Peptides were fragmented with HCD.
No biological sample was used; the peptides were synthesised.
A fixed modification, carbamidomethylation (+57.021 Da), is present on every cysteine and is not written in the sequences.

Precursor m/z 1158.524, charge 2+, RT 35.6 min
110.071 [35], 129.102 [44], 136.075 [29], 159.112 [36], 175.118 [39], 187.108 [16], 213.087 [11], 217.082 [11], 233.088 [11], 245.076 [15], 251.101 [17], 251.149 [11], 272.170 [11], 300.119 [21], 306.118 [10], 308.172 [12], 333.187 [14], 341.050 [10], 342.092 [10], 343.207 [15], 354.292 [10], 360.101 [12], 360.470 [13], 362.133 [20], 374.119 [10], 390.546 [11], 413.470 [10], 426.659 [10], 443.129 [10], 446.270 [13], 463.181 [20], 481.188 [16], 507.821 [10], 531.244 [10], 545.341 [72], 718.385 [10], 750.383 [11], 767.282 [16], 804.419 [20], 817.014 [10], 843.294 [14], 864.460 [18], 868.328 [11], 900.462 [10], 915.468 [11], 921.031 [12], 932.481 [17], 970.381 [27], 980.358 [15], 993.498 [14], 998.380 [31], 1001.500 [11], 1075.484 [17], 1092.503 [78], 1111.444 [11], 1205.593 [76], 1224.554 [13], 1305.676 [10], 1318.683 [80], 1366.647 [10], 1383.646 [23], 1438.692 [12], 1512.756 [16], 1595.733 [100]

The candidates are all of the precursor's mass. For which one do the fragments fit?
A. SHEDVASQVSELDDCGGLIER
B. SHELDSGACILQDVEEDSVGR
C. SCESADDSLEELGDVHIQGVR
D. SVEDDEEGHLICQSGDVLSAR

SVEDDEEGHLICQSGDVLSAR, option D. Matched fragment ions of the b and y series: 2 for A, 1 for B, 1 for C and 14 for D.

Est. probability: 0.99
Peak labels: y1 at 175.118; y3 at 333.187; y4 at 446.270; y5 at 545.341; y8 at 804.419; y9 at 932.481; y10 at 1092.503; y11 at 1205.593; y12 at 1318.683; y14 at 1512.756; b2 at 187.108; b9 at 998.380; b10 at 1111.444; b11 at 1224.554; y9-NH3 at 915.468; y10-NH3 at 1075.484; y13-NH3 at 1438.692; b8-H2O at 843.294; b9-H2O at 980.358; a2 at 159.112; ED-CO internal at 217.082; ED internal at 245.076; HL internal at 251.149; GHL internal at 308.172; EDD-H2O internal at 342.092; EDD internal at 360.101; DEE internal at 374.119; imm H at 110.071